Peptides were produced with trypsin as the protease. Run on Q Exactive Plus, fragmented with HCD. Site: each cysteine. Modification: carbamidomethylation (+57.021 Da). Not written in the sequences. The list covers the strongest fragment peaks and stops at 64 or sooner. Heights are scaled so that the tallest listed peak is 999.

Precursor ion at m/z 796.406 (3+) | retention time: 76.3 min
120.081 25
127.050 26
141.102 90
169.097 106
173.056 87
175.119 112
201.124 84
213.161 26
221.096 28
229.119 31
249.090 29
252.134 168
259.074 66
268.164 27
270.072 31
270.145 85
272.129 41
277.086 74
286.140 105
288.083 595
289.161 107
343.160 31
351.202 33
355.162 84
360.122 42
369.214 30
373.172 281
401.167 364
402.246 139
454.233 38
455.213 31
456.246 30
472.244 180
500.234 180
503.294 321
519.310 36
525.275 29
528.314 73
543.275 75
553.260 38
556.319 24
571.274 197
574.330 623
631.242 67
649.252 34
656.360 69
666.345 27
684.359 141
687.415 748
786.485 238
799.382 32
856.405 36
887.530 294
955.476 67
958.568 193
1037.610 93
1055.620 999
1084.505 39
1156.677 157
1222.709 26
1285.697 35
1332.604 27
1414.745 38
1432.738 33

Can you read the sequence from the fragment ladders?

The precursor is at m/z 796.406, its charge is 3+, and its neutral mass is 2386.196 Da.

y series from the C-terminal end, starting value H2O + H+ (19.018):
y1 175.119: +156.101 = R
y2 289.161: +114.042 = N
y3 402.246: +113.085 = L/I
y4 503.294: +101.048 = T
y5 574.330: +71.036 = A
y6 687.415: +113.085 = L/I
y7 786.485: +99.070 = V
y8 887.530: +101.045 = T
y9 958.568: +71.038 = A
y10 1055.620: +97.052 = P
y11 1156.677: +101.057 = T
y13 1432.738: +276.061 = a gap that may be E + M(+15.99) (this step gives no order)
MH+ - last y ion: 954.47 = a stretch that the mass alone does not identify

b series read N-terminus first; origin at a proton (1.007):
b2 173.056: +172.049 = a gap that may be D + G (this step gives no order)
b3 288.083: +115.027 = D
b4 401.167: +113.084 = L/I
b5 500.234: +99.067 = V
b6 571.274: +71.040 = A
b7 684.359: +113.085 = L/I
b8 799.382: +115.023 = D
b9 856.405: +57.023 = G
b10 955.476: +99.071 = V
b11 1084.505: +129.029 = E
b13 1332.604: +248.099 = a gap that may be F + T, or M(+15.99) + T (this step gives no order)

Across the two ladders, b 1084.505 to the complement of y 1156.677: 147.03 = M(+15.99)

That gives {172.049}DLVALDGVEM[Oxidation]TPATVLATLNR; these steps do not settle the rest. I and L are not distinguished.

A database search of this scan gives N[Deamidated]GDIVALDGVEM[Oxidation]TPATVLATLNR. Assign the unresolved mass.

172.049 Da is N[Deamidated]G, whose residues add up to 172.048.
The whole peptide comes to 2386.205 Da, against 2386.196 measured.

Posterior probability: 0.98
Identified fragments: 141.102 [PA-CO internal], 169.097 [PA internal], 173.056 [b2], 175.119 [y1], 201.124 [TV internal], 213.161 [IV internal], 221.096 [M[Oxidation]T-CO internal], 229.119 [DI internal], 249.090 [M[Oxidation]T internal], 252.134 [TPA-H2O internal], 259.074 [EM[Oxidation]-H2O internal], 270.072 [b3-H2O], 270.145 [TPA internal], 277.086 [EM[Oxidation] internal], 286.140 [GDI internal], 288.083 [b3], 289.161 [y2], 369.214 [PATV internal], 373.172 [a4], 401.167 [b4], 402.246 [y3], 500.234 [b5], 503.294 [y4], 519.310 [y10-H2O++], 528.314 [y10++], 543.275 [a6], 553.260 [b6-H2O], 556.319 [y5-H2O], 571.274 [b6], 574.330 [y5], 656.360 [a7], 666.345 [b7-H2O], 684.359 [b7], 687.415 [y6], 786.485 [y7], 799.382 [b8], 856.405 [b9], 887.530 [y8], 955.476 [b10], 958.568 [y9], 1037.610 [y10-H2O], 1055.620 [y10], 1084.505 [b11], 1156.677 [y11], 1285.697 [y12-H2O], 1332.604 [b13], 1414.745 [y13-H2O], 1432.738 [y13]